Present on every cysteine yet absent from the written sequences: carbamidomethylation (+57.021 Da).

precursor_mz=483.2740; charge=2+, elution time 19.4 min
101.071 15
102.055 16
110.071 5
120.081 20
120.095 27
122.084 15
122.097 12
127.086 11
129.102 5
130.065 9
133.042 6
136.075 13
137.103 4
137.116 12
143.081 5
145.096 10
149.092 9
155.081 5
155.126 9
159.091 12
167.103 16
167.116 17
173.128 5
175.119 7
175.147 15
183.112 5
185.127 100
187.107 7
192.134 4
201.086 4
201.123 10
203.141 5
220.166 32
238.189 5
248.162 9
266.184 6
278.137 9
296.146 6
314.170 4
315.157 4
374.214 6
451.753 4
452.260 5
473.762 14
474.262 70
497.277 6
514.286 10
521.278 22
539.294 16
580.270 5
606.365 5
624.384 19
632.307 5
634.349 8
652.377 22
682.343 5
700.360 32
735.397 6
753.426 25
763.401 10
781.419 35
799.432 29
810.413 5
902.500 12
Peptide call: R[Label:13C(6)15N(4)]VWSLER[Label:13C(6)15N(4)]
P(correct): 0.99
Modified residues: a heavy SILAC label on R1 and a heavy SILAC label on R7
Elemental formula: C30[13C]12H68N6[15N]8O11
Precursor error: -2.4 ppm
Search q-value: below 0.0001
From protein: Protein PAXX (PAXX, Q9BUH6)
Precursor neutral mass: 964.533 Da
Stretches of unproven order: none
Explained peaks:
102.06 imm(E)
159.09 imm(W)
167.12 y1-H2O
173.13 internal SL-CO
183.11 internal SL-H2O
185.13 y1
201.12 internal SL
238.19 a2
266.18 b2
314.17 y2
452.26 b3
474.26 parent-H2O++
514.29 y4
521.28 b4-H2O
539.29 b4
624.38 a5
652.38 b5
700.36 y5
753.43 a6
781.42 b6
799.43 y6

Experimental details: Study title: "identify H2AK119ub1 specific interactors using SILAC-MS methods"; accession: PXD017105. The sample comes from Homo sapiens. Sample details: strain: HEK293T; material: nuclear extract pull-down; extract: mononucleosome pull-down, in-gel digest; bait: H2AK119ub1 mononucleosome and unmodified H2A mononucleosome mixed. Digestion: trypsin. Instrument: Q Exactive, HCD.